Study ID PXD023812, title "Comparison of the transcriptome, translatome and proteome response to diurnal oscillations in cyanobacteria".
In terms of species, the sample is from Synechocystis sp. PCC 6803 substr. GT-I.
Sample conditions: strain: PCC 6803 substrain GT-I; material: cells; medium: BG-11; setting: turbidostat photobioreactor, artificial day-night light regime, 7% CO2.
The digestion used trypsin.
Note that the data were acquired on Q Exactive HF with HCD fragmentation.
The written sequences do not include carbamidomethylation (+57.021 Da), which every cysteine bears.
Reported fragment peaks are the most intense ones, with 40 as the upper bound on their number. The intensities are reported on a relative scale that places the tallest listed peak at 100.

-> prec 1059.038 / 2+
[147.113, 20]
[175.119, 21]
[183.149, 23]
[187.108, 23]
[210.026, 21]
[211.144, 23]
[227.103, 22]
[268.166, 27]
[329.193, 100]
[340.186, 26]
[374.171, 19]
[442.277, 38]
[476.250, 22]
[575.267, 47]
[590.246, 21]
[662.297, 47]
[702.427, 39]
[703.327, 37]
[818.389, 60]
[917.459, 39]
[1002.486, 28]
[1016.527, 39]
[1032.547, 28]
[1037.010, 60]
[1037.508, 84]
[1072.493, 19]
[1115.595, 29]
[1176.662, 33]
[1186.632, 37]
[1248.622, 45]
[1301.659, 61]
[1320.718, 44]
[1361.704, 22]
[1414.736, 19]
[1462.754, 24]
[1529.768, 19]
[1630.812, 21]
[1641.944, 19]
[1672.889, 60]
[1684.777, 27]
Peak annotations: 147.113 (y1), 575.267 (y5), 662.297 (y6), 818.389 (y8), 917.459 (y9), 1016.527 (y10), 1115.595 (y11), 1186.632 (y12), 1301.659 (y13), 1414.736 (y14), 1529.768 (y15), 1630.812 (y16), 211.144 (b2), 340.186 (b3), 703.327 (b6), 1002.486 (b9), 183.149 (a2), 187.108 (int. VS), 227.103 (int. PE), 374.171 (int. PEF), 590.246 (int. PEFTD)
Candidates:
- LPEFTDLN(+0.98)AVVVGVSPDSEK: 0.99
Mods: deamidation on N8; Chemical formula: C94H149N21O34; Monoisotopic mass: 2116.0576 Da; Explained intensity: 47%; Bond coverage: 14 of 19; Protein match: thioredoxin-dependent peroxiredoxin (bcp, P72697); Species: Synechocystis sp.; Measured neutral mass: 2116.061 Da